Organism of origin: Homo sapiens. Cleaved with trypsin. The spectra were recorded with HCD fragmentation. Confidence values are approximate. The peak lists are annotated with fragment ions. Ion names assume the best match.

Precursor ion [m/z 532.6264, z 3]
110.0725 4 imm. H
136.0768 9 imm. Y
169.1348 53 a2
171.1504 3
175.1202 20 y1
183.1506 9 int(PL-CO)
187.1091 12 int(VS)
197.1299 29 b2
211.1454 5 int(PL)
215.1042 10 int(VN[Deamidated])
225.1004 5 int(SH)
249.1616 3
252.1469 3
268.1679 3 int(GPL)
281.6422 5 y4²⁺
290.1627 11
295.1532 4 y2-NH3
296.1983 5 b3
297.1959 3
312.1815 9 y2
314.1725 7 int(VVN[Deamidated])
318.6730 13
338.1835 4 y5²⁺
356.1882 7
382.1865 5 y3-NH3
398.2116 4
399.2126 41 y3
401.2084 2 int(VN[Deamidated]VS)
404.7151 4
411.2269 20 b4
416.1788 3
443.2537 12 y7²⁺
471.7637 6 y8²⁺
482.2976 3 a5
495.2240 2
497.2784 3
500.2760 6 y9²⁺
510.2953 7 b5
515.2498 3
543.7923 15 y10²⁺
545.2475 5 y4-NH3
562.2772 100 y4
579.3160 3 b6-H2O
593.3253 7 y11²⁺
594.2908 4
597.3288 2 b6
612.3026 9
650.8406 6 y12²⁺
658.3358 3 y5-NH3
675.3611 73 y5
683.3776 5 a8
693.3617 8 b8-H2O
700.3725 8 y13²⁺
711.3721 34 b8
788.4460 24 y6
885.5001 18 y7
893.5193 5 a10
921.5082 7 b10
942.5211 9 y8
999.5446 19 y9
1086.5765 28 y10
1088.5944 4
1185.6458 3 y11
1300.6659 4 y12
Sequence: PVVN[Deamidated]VSGGPLLYSHR (almost certain, 99%)
Formula: C72H114N20O21; Share of listed intensity explained: 89%; Taxon: Homo sapiens; Residues whose order the peaks leave open: P1-V2